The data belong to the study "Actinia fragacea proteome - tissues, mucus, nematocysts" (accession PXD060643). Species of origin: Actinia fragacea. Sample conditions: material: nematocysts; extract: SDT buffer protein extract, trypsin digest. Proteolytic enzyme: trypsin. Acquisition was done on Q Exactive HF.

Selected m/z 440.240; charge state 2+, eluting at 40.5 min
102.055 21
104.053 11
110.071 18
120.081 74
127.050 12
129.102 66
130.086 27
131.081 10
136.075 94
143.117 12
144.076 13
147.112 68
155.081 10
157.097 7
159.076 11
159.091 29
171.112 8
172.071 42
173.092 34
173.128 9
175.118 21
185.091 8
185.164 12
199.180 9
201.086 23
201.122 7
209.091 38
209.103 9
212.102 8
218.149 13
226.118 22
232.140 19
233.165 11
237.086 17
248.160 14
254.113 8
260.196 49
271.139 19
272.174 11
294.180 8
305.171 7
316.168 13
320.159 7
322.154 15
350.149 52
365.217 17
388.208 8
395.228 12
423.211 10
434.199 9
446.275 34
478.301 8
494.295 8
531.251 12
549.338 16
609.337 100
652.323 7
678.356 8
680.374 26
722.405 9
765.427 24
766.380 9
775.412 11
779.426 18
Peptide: NGVYWIK
Conf.: 99%
Runners-up: none in contention
Mods: none | Chemical formula: C43H62N10O10 | Calculated mass: 878.4650 Da | Matched intensity: 44% | Cleavages seen: 6 of 6 | Precursor neutral mass: 878.465 Da | Stretches of unproven order: none
Fragment matches:
y1-H2O 129.102
y1-NH3 130.086
Imm-Y 136.075
a2 144.076
y1 147.112
Imm-W 159.091
b2 172.071
b3-NH3 254.113
y2 260.196
b3 271.139
y4++ 305.171
int. GVY 320.159
b4 434.199
y3 446.275
y4 609.337
y6 765.427